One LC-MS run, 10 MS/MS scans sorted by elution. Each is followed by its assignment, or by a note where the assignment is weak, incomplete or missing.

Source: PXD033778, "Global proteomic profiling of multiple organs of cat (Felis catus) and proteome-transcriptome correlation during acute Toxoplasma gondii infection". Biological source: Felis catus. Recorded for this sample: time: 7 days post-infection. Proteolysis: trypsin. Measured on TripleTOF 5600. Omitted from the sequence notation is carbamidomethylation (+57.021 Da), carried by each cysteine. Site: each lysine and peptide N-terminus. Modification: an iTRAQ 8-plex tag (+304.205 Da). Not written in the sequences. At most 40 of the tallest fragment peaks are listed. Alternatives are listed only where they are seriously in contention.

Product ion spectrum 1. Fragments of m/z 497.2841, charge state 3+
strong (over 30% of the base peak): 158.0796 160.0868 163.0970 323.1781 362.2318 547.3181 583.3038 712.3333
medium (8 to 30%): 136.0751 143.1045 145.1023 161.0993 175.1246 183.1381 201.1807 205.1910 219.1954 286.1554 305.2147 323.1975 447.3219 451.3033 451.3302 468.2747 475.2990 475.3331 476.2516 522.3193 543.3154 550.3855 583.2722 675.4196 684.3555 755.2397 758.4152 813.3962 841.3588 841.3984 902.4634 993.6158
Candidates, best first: {"YDEEVVK": "65%"}
Assignments: imm Y 136.08 | tag ion 305.21 | b1 468.27 | y2 550.39 | b2 583.30 | a3 684.36 | b3 712.33 | a4 813.40 | b4 841.40

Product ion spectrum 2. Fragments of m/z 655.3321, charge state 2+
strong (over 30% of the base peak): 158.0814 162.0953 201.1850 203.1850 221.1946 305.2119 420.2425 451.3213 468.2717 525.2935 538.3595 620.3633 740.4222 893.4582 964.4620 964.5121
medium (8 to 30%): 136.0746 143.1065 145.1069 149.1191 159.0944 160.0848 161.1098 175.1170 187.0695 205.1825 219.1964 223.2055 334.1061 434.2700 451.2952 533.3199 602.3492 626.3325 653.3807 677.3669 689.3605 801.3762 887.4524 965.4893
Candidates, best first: unknown

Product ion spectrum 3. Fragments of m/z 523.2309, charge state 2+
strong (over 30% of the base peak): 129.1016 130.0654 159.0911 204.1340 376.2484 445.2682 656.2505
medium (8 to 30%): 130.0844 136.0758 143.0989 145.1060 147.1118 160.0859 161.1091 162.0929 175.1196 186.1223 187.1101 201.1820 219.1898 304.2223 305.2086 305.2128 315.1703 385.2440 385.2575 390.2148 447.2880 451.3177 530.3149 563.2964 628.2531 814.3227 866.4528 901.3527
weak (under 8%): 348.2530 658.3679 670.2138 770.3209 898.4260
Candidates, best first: none found

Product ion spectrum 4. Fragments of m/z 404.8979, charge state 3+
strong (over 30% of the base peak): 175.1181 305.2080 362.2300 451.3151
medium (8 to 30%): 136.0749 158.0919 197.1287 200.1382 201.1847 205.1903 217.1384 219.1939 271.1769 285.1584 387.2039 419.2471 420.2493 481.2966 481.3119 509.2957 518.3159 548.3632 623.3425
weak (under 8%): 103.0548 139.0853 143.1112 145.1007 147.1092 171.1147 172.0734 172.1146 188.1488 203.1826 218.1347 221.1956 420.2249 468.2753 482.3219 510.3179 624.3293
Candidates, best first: no peptide assigned

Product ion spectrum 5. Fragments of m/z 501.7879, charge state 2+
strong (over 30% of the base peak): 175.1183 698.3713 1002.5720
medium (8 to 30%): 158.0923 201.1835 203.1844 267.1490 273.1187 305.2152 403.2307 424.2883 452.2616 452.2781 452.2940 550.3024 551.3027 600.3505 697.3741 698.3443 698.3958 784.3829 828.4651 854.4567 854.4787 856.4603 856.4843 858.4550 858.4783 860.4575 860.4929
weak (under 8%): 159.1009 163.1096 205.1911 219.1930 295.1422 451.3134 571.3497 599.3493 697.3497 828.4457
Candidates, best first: unknown

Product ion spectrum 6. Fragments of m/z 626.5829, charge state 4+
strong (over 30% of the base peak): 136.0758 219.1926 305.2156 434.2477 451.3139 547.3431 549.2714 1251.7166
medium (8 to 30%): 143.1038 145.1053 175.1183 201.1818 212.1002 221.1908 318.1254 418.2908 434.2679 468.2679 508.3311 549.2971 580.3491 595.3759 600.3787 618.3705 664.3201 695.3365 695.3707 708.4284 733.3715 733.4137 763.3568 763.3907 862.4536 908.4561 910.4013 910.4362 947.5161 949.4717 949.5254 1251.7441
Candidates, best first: {"ELADITLDPPPNCSAGPK": "30%"}
Assignments: b1 434.25 | y1 451.31 | b2 547.34 | b3 618.37 | b4 733.41 | b6 947.52

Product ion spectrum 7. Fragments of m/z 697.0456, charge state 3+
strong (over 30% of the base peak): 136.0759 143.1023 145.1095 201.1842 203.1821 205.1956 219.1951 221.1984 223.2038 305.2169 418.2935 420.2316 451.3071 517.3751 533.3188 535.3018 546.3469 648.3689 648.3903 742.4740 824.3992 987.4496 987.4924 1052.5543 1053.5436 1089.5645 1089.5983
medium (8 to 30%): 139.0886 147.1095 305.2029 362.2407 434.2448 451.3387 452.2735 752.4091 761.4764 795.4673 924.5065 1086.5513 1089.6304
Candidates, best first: unidentified

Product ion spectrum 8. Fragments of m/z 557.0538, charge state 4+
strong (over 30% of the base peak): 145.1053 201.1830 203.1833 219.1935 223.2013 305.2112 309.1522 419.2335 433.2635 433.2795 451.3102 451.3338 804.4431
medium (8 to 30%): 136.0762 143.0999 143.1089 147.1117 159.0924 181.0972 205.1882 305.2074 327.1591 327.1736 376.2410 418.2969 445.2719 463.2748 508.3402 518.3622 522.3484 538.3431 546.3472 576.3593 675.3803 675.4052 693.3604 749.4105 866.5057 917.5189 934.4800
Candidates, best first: unknown

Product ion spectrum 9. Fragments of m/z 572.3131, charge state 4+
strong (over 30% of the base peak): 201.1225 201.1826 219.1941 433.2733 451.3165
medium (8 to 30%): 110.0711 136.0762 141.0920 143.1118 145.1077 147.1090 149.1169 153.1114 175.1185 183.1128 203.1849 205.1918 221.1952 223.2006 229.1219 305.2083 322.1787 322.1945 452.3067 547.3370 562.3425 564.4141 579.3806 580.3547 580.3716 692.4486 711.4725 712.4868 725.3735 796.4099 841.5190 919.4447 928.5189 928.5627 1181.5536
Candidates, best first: {"GTFDAISLNPDSAIEK": "85%"}
Assignments: y1 451.32 | y2-H2O 562.34 | y2 580.35 | b4 725.37 | b5 796.41

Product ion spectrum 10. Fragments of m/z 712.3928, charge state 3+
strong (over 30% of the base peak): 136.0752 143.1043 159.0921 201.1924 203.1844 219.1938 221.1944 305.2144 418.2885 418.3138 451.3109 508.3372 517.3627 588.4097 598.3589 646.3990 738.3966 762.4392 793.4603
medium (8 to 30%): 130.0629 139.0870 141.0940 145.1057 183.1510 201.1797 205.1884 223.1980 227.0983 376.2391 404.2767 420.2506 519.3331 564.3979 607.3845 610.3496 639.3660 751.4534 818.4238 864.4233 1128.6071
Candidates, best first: {"LEVFYNGAWGSVGK": "80%"}
Assignments: imm Y 136.08 | imm W 159.09 | y5++ 376.24 | b1 418.29 | y1 451.31 | y2 508.34 | a2 519.33 | b3 646.40 | y5 751.45 | b4 793.46